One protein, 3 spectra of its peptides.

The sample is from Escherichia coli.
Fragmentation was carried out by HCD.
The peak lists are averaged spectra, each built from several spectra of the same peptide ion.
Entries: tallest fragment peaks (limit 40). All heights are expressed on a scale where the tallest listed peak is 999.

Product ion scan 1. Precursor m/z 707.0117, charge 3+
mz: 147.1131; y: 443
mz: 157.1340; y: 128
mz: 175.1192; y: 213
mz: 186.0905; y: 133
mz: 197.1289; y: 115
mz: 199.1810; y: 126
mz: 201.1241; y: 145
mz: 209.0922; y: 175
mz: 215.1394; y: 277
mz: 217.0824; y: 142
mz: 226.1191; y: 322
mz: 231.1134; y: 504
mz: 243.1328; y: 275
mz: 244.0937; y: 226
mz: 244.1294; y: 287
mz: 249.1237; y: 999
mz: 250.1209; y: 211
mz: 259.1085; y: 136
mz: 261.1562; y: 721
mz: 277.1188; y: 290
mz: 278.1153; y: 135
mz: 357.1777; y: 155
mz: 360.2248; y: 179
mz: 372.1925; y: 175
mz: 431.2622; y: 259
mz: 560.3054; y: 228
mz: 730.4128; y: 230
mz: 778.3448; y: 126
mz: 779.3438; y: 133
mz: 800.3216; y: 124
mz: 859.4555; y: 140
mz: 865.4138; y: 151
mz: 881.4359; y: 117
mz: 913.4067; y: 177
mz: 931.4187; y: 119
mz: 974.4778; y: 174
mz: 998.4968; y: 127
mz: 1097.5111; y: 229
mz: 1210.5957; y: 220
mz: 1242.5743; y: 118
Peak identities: 147.1131 (y1 +K) | 261.1562 (y2 +N) | 360.2248 (y3 +V) | 431.2622 (y4 +A) | 560.3054 (y5 +E) | 730.4128 (y7 +GL) | 859.4555 (y8 +E) | 1097.5111 (y10 +TD(+21.98)) | 1210.5957 (y11 +L) | 865.4138 (y15++) | 277.1188 (b2 +EF) | 244.1294 (y2-NH3) | 259.1085 (b2-H2O) | 372.1925 (b3-H2O) | 778.3448 (b6-H2O) | 1242.5743 (b10-H2O) | 249.1237 (a2) | 197.1289 (int. LT-H2O) | 215.1394 (int. LT) | 243.1328 (int. LE) | 244.0937 (int. EN) | 250.1209 (int. NY-CO) | 278.1153 (int. NY) | 357.1777 (int. LEN)
Best match: EFLENYLLTDEGLEAVNK with a sodium ion in place of a proton (+21.982 Da); the site is not settled
Confidence: high

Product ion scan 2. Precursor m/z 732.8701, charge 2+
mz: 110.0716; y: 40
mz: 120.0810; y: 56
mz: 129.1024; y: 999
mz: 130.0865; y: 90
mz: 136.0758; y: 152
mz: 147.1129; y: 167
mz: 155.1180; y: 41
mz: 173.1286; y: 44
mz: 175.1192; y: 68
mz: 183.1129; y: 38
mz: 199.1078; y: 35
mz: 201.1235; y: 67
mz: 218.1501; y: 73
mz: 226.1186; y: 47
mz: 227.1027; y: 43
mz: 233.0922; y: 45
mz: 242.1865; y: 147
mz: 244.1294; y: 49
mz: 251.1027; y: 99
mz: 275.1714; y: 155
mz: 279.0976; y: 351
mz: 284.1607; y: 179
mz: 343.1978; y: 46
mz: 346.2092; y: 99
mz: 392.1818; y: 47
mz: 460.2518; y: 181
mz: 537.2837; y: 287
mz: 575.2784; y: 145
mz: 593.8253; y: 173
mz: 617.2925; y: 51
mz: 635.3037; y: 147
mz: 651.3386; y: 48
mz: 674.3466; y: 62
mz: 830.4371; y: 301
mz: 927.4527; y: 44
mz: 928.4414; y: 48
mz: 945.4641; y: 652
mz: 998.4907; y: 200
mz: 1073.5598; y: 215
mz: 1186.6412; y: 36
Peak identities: 147.1129 (y1 +K) | 218.1501 (y2 +A) | 275.1714 (y3 +G) | 346.2092 (y4 +A) | 460.2518 (y5 +N) | 575.2784 (y6 +D) | 674.3466 (y7 +V) | 830.4371 (y9 +VG) | 945.4641 (y10 +D) | 1073.5598 (y11 +K) | 537.2837 (y11++) | 1186.6412 (y12 +I) | 593.8253 (y12++) | 651.3386 (y13++ +D) | 279.0976 (b2 +YD) | 392.1818 (b3 +I) | 635.3037 (b5 +KD) | 129.1024 (y1-H2O) | 130.0865 (y1-NH3) | 201.1235 (y2-NH3) | 927.4527 (y10-H2O) | 928.4414 (y10-NH3) | 617.2925 (b5-H2O) | 251.1027 (a2) | 242.1865 (int. IK) | 244.1294 (int. KD) | 343.1978 (int. KDV) | 136.0758 (imm(Y))
Best match: YDIKDVGVDNAGAK
Confidence: high

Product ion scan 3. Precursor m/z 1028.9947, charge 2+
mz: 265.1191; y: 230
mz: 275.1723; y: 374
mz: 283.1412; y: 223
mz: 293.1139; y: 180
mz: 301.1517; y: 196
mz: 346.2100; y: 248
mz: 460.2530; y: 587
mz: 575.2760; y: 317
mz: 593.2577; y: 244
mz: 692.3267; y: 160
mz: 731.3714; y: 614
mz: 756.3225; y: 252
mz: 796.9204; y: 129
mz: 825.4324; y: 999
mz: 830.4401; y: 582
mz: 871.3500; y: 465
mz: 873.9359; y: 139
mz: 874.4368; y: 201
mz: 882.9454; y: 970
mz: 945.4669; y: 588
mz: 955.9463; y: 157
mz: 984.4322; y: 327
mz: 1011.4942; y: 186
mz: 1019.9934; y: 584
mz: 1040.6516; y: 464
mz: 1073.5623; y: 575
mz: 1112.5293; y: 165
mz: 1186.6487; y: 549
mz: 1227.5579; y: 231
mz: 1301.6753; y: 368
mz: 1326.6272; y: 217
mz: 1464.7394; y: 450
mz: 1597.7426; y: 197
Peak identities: 275.1723 (y3 +GAK) | 346.2100 (y4 +A) | 460.2530 (y5 +N) | 575.2760 (y6 +D) | 731.3714 (y8 +GV) | 830.4401 (y9 +V) | 945.4669 (y10 +D) | 1073.5623 (y11 +K) | 1186.6487 (y12 +I) | 1301.6753 (y13 +D) | 1464.7394 (y14 +Y) | 796.9204 (y15++ +K) | 825.4324 (y16++ +G) | 882.9454 (y17++ +N(+0.98)) | 293.1139 (b2 +YE) | 593.2577 (b5 +N(+0.98)GK) | 756.3225 (b6 +Y) | 871.3500 (b7 +D) | 984.4322 (b8 +I) | 1112.5293 (b9 +K) | 1227.5579 (b10 +D) | 1326.6272 (b11 +V) | 692.3267 (b12++ +G) | 1597.7426 (b14 +VD) | 955.9463 (b18++) | 873.9359 (y17-H2O++) | 874.4368 (y17-NH3++) | 265.1191 (a2) | 1019.9934 (precursor-H2O++) | 301.1517 (int. N(+0.98)GK)
Best match: YEN(+0.98)GKYDIKDVGVDNAGAK
Confidence: high

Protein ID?
Maltose/maltodextrin-binding periplasmic protein (malE, P0AEX9).

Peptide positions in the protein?
YENGKYDIKDVGVDNAGAK (197-215), YDIKDVGVDNAGAK (202-215), EFLENYLLTDEGLEAVNK (304-321).

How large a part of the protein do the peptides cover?
The peptides cover 37 of the 396 residues, i.e. 9%.